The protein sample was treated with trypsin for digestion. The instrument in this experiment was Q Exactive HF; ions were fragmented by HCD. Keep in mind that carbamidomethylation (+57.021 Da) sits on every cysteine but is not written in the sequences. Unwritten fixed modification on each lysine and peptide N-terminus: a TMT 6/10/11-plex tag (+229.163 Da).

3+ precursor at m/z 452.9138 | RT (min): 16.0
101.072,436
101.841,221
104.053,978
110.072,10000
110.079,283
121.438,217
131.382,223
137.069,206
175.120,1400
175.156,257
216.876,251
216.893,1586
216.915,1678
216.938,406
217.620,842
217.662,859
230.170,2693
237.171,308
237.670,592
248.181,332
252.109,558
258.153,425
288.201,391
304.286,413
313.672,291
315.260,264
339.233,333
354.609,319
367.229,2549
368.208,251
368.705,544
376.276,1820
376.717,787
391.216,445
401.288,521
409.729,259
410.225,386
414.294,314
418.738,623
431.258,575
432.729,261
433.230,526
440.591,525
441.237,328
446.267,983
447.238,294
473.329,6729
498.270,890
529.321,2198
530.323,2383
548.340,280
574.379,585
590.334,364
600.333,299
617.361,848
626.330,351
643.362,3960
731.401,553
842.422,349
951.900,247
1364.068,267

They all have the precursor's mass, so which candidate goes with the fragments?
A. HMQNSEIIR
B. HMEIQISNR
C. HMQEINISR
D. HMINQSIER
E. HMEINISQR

HMQNSEIIR, listed as A. Matching the b and y ions to the spectrum gives 10 for A, 3 for B, 6 for C, 3 for D and 3 for E.

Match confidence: 99%
Assignments: 101.072 Q immonium; 104.053 M immonium; 110.072 H immonium; 175.120 y_1; 230.170 cleaved tag; 288.201 y_2; 313.672 b_3^2+; 339.233 a_1; 367.229 b_1; 401.288 y_3; 447.238 precursor-17^3+; 498.270 b_2; 530.323 y_4; 600.333 y_5-17; 617.361 y_5; 626.330 b_3; 731.401 y_6; 842.422 y_7-17